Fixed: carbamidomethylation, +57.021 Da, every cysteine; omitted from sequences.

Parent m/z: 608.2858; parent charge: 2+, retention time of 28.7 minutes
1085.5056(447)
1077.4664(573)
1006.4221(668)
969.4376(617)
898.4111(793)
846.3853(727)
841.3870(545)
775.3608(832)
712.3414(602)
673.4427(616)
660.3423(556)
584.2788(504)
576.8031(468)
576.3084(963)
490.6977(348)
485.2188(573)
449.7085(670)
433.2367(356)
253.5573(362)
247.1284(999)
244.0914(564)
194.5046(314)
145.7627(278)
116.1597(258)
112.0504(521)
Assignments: 247.13: y2 +DL | 485.22: b4 | 584.28: b5 +V | 712.34: b7 +GA | 841.39: b8 +E | 898.41: b9 +G | 449.71: b9(2+) | 969.44: b10 +A | 244.09: int(GAD)
Interpretation: FAHEVGAEGADL, high, 99%
Molecular formula: C53H78N14O19 | Error: +0.2 ppm | Matched intensity: 41% | Backbone bonds with an ion: 6 of 11 | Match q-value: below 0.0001 | Protein: N(4)-(Beta-N-acetylglucosaminyl)-L-asparaginase (FEAC_28500, A0A0D8FQ55) | Location: 106-117 | Specificity: one end was not made by the enzyme | Order taken from the database: F1-E4, G6-A7, D11-L12

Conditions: The sample analysed here came from Ferrimicrobium acidiphilum DSM 19497. Proteolysis: trypsin. Peptides were fragmented with HCD and the spectra were recorded on Orbitrap Fusion.